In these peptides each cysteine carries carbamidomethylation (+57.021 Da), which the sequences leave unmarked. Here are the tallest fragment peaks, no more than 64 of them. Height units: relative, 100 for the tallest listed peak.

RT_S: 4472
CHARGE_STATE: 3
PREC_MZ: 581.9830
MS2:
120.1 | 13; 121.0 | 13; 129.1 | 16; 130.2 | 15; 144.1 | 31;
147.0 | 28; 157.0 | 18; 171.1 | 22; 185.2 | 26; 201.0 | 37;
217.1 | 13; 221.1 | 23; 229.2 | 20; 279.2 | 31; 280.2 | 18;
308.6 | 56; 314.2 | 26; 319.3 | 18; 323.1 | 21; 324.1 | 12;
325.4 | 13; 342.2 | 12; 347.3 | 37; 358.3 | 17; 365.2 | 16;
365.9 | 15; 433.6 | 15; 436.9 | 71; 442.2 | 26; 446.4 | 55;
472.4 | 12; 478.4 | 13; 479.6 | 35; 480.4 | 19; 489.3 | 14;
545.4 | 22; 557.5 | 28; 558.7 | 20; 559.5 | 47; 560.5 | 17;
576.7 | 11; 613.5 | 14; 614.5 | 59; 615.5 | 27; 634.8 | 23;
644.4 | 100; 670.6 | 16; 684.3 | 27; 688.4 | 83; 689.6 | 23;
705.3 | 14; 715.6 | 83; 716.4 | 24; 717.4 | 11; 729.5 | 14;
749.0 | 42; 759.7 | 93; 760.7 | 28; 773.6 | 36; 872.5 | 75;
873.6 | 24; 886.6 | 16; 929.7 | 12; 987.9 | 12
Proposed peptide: VCREVIDLAEIVAEK
ID confidence: 0.99
Other candidates: none close
Formula: C75H130N20O25S | Calculated mass: 1742.9237 Da | Mass error: +2.0 ppm | Bonds covered: 7 of 14 | Measured neutral mass: 1742.927 Da | Order not fixed by the main ion series: V1-E4, I6-L8, A13-K15
Annotated peaks: 644.4 b5, 759.7 y7, 688.4 y6, 872.5 y8 or b7, 436.9 y8²⁺ or b7²⁺, 446.4 y4, 559.5 y5, 347.3 y3, 760.7 y7 13C, 689.6 y6 13C, 545.4 b4, 323.1 b5²⁺, 560.5 y5 13C, 129.1 y1-H2O, 670.6 y6-H2O

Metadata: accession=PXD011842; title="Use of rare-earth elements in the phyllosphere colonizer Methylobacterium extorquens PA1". The sample is from Methylorubrum extorquens PA1. Experimental condition: strain: PA1; material: bacterial cells. Protein digestion was performed with trypsin. Instrument: Orbitrap Fusion (fragmentation by HCD). Low-resolution MS/MS; allow 0.5 m/z on fragment masses.